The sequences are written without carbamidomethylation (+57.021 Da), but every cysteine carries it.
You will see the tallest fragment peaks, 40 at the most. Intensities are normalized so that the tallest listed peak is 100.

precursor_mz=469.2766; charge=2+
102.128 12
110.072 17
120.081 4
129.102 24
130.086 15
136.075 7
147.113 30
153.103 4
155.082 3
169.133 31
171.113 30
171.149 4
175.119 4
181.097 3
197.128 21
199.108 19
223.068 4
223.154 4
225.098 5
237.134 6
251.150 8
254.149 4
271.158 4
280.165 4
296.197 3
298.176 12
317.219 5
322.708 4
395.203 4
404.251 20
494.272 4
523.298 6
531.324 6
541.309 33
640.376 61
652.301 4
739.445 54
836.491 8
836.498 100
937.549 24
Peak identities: {"y1 +K": 147.113, "y3 +GL": 317.219, "y4 +S": 404.251, "y5 +H": 541.309, "y5²⁺": 271.158, "y6 +V": 640.376, "y7 +V": 739.445, "y8 +P": 836.498, "b2 +TP": 199.108, "b3 +V": 298.176, "y1-H2O": 129.102, "y1-NH3": 130.086, "y5-H2O": 523.298, "b2-H2O": 181.097, "b3-H2O": 280.165, "a2": 171.113, "parent": 937.549, "internal PV-CO": 169.133, "internal PV": 197.128, "internal HS": 225.098, "internal VH": 237.134, "internal PVV": 296.197, "internal HSGL": 395.203, "Imm-H": 110.072}
Proposed sequence: TPVVHSGLK
Probability correct: 0.99
Modified residues: none | Calculated mass: 936.5393 Da | Error: -0.7 ppm | Intensity explained: 86% | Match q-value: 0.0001 | Source protein: Uricase (uox, Q6DG85) | Precursor neutral mass: 936.539 Da | Order taken from the database: G7-L8

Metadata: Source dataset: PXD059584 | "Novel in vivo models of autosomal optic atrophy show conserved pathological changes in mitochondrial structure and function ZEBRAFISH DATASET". Organism(s): Danio rerio. Sample details: material: larval heads. Proteolytic enzyme: trypsin. Measurements were performed with Q Exactive as the instrument. Fragment peaks have been charge-reduced to 1+ wherever their charge could be determined.